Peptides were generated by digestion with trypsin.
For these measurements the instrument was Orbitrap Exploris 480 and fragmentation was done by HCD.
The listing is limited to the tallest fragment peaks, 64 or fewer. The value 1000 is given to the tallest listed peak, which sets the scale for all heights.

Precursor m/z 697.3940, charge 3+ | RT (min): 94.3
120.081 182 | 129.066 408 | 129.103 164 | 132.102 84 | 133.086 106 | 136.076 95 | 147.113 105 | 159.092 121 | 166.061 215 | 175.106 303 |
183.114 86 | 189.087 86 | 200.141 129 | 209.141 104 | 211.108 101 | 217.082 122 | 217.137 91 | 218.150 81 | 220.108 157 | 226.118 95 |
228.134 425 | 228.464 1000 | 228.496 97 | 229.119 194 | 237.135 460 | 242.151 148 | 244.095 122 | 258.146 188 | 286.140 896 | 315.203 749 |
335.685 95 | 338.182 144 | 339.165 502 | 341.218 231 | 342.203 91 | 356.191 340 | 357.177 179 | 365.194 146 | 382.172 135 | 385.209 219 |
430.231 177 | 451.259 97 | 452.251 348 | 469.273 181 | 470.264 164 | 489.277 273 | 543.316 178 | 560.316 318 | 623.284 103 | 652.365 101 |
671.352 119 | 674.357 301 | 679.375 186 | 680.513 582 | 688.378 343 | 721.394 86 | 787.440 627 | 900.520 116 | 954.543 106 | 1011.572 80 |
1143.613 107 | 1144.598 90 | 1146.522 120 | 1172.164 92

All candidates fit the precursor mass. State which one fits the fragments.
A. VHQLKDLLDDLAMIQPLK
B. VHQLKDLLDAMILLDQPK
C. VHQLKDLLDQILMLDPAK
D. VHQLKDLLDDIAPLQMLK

Option C, VHQLKDLLDQILMLDPAK. Matched ions (b and y): 5 for A, 5 for B, 12 for C and 5 for D.

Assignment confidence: 0.99
Fragment ions: y1-H2O = 129.103, y1 = 147.113, y2-H2O = 200.141, a2 = 209.141, y2 = 218.150, b2 = 237.135, y3 = 315.203, internal-DLL = 342.203, internal-LDQ = 357.177, b3 = 365.194, y4 = 430.231, internal-LLDQ = 470.264, y5 = 543.316, y6 = 674.357, b6 = 721.394, y7 = 787.440, y8 = 900.520, y10 = 1143.613